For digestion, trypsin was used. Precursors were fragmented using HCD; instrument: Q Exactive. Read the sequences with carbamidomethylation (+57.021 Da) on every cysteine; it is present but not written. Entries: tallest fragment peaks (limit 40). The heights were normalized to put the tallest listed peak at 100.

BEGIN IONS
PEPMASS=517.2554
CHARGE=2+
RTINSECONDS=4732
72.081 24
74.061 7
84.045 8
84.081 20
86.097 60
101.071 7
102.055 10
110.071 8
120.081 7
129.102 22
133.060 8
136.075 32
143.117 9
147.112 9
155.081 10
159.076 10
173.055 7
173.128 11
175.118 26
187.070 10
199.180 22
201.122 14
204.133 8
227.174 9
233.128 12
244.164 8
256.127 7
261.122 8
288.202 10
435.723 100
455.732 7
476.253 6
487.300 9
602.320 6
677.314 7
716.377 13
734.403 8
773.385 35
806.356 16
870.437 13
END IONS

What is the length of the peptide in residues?
The peptide is 9 residues long.

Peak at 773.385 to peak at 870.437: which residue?
The gap equals 97.052 and corresponds to proline (P), which has a residue mass of 97.053.

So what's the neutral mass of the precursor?
By the relation M = (m/z − 1.00728) × 2, M is 1032.496 Da.

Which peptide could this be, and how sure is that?
YPGNDAIQR - 0.99

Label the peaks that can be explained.
y1 175.118; y4 487.300; y5 602.320; y7 773.385; y8 870.437; y8^2 435.723; b2 261.122; a2 233.128; internal-PG 155.081; internal-DA-CO 159.076; internal-DA 187.070; immonium Q-NH3 84.045; immonium L/I 86.097; immonium Q 101.071; immonium Y 136.075

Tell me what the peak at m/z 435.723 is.
The annotation at m/z 435.723 is y8^2, which stands for the last 8 residues (PGNDAIQR), charge 2+.

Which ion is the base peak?
Assignment for m/z 435.723: y8^2, i.e. the last 8 residues (PGNDAIQR), charge 2+.

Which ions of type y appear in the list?
y1, y4, y5, y7 and y8.